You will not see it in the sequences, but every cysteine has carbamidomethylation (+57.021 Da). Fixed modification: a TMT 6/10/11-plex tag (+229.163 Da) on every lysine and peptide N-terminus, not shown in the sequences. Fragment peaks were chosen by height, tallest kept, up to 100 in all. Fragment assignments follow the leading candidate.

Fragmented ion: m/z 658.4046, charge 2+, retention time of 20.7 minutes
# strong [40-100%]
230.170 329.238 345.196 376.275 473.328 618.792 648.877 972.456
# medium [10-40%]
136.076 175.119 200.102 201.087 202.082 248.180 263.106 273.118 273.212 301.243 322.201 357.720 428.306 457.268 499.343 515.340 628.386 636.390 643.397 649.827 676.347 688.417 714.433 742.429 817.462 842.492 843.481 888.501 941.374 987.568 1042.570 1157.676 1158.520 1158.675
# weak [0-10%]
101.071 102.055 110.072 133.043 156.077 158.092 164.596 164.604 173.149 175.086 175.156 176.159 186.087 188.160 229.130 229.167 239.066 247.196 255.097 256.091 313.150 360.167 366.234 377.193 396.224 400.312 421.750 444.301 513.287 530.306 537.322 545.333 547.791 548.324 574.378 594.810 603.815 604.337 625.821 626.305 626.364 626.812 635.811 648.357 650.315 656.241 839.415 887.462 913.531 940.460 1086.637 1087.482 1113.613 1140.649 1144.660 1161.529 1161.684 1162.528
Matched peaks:
376.275  y1 +K
473.328  y2 +P
574.378  y3 +T
688.417  y4 +N
817.462  y5 +E
888.501  y6 +A
987.568  y7 +V
329.238  b1 +V
428.306  b2 +V
499.343  b3 +A
628.386  b4 +E
742.429  b5 +N
843.481  b6 +T
301.243  a1
400.312  a2
714.433  a5
313.150  int NTP
102.055  imm(E)
230.170  tag ion
Leading candidate: VVAENTPK 0.99
Elemental formula: C53[13C]8H104N12[15N]2O17 | Calculated mass: 1314.7913 Da | Cleavages seen: 7 of 7 | Neutral mass: 1314.795 Da | Specificity: one end was not made by the enzyme | Residues the ladder does not order: none

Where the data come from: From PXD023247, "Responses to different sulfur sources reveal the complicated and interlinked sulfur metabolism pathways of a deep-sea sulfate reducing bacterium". Sample from Oceanidesulfovibrio marinus. Recorded for this sample: run type: fraction series; strain: CS1; material: cells. Digestion protease: trypsin. Mass spectrometer: Q Exactive Plus. Fragmentation method: HCD.